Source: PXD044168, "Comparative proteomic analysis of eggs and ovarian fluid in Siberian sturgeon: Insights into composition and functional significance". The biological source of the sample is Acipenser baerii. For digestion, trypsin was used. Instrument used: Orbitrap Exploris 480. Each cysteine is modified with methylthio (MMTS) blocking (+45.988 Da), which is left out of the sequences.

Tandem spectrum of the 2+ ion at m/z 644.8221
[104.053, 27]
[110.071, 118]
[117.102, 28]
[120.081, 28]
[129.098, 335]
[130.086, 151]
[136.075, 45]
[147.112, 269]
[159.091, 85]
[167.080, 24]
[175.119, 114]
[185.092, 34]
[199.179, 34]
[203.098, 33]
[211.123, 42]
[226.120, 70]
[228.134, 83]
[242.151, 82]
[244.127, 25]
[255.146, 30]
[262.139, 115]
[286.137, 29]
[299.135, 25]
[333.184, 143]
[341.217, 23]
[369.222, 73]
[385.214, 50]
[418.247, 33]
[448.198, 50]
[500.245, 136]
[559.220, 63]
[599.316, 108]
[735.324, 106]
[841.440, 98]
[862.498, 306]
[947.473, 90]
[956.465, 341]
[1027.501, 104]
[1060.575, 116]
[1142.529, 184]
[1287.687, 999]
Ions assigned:
m/z 147.112: y1 +K
m/z 262.139: y2 +D
m/z 448.198: y4 +DA
m/z 385.214: b3 +RLD
m/z 500.245: b4 +D
m/z 599.316: b5 +V
m/z 841.440: b7 +LE
m/z 956.465: b8 +D
m/z 1027.501: b9 +A
m/z 1142.529: b10 +D
m/z 130.086: y1-NH3
m/z 244.127: y2-H2O
Candidates:
1. RLDDVLEDADK (99%)
Modifications: none; Molecular formula: C53H89N15O22; Calculated mass: 1287.6307 Da; Share of listed intensity explained: 34%; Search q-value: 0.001; From protein: 26S proteasome non-ATPase regulatory subunit 6 (PSMD6, A0AAD8FYK5); Residues: 80-90; Precursor neutral mass: 1287.630 Da; Stretches of unproven order: R1-D3, L6-E7